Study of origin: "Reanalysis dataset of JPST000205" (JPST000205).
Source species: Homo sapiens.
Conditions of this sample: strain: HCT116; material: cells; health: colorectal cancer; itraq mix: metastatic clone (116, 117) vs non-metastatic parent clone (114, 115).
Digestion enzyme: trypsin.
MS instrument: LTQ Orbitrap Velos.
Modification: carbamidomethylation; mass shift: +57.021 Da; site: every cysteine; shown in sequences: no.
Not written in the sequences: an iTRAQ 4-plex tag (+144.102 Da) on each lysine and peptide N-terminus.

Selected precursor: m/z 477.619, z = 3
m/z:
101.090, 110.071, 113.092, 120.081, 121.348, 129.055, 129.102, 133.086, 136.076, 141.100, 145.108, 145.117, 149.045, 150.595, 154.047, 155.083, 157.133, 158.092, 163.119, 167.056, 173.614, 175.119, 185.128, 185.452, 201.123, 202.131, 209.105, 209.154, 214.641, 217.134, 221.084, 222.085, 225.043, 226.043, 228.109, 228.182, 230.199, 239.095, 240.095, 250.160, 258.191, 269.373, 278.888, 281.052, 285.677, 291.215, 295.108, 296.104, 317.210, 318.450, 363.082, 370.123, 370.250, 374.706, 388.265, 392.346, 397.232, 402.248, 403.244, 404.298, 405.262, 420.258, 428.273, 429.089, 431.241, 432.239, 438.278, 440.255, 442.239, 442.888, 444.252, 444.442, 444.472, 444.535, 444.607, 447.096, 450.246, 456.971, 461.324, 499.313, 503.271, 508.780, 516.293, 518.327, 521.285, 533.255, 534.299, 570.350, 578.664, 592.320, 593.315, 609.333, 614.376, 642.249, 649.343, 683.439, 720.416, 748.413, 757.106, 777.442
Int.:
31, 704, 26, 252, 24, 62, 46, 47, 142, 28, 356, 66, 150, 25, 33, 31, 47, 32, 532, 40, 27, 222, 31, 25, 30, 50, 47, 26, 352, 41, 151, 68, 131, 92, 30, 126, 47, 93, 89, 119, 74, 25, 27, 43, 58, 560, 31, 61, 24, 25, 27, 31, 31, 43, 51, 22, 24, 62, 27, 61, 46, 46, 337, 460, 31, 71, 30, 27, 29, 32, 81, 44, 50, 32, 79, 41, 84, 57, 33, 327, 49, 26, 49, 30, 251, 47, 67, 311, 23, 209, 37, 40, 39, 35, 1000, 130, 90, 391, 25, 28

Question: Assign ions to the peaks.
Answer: 291.215 = y1; 428.273 = y2; 214.641 = y2^2+; 499.313 = y3; 250.160 = y3^2+; 570.350 = y4; 285.677 = y4^2+; 683.439 = y5; 420.258 = y7^2+; 202.131 = b1; 450.246 = b3; 521.285 = b4; 592.320 = b5; 649.343 = b6; 748.413 = b7; 432.239 = b3-H2O; 503.271 = b4-H2O; 720.416 = a7; 157.133 = int. LA-CO; 185.128 = int. LA; 209.105 = int. AH; 110.071 = immonium H; 120.081 = immonium F; 145.108 = intact tag; 593.315 = b5 13C

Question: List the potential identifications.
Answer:
1. GFTAAGVLAAHK (very high)

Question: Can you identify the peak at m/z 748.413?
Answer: Identity of m/z 748.413: b7 - the first 7 residues (GFTAAGV), charge 1+.

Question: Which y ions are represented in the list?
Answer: y1, y2, y3, y4, y5 and y7.

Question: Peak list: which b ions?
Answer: b1, b3, b4, b5, b6 and b7.

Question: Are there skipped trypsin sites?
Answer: Zero missed sites.